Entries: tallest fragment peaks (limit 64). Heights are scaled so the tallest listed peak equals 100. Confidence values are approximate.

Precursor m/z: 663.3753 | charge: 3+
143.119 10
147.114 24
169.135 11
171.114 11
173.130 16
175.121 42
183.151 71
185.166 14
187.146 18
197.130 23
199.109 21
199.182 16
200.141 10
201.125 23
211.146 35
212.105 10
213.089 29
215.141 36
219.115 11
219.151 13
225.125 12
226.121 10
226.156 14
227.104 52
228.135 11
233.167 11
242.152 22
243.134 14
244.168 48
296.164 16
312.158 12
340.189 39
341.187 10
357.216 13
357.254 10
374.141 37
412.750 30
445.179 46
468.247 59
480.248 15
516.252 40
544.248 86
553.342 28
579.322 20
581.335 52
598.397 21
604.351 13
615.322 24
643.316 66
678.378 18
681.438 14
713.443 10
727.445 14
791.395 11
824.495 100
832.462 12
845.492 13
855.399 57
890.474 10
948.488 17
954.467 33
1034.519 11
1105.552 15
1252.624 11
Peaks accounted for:
mz,ion
147.114,y1 +K
244.168,y2 +P
357.254,y3 +L
598.397,y5 +LQ
727.445,y6 +E
824.495,y7 +P
412.750,y7 2+
197.130,b2 +VP
544.248,b5 +EM(+15.99)A
643.316,b6 +V
855.399,b8 +PD
954.467,b9 +V
226.156,y2-H2O
480.248,b5-CH4SO
579.322,b6-CH4SO
791.395,b8-CH4SO
890.474,b9-CH4SO
169.135,a2
516.252,a5
615.322,a6
312.158,int VPD
340.189,int LPE
374.141,int PEM(+15.99)
445.179,int PEM(+15.99)A
468.247,int PELQ
581.335,int PELQL
Putative peptide: VPEM(+15.99)AVPDVPLPELQLPK (confidence 99%)
Modified residues: oxidation on M4
Elemental formula: C91H150N20O27S
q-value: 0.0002
From protein: Periaxin (Prx, Q63425)
Neutral mass: 1987.104 Da
Residues whose order the peaks leave open: V1-P2, E3-A5, P7-D8, P10-L11, L14-Q15

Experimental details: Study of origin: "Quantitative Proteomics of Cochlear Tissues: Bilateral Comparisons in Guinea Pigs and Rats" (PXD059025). Organisms in this study: Rattus norvegicus and Cavia porcellus. Sample details: run type: fraction series; material: cochlea (whole tissue); health: healthy; extract: SDS-PAGE in-gel trypsin digest; fraction: gel slice 2. The protein sample was treated with trypsin for digestion. Recorded with HCD fragmentation (instrument: Q Exactive).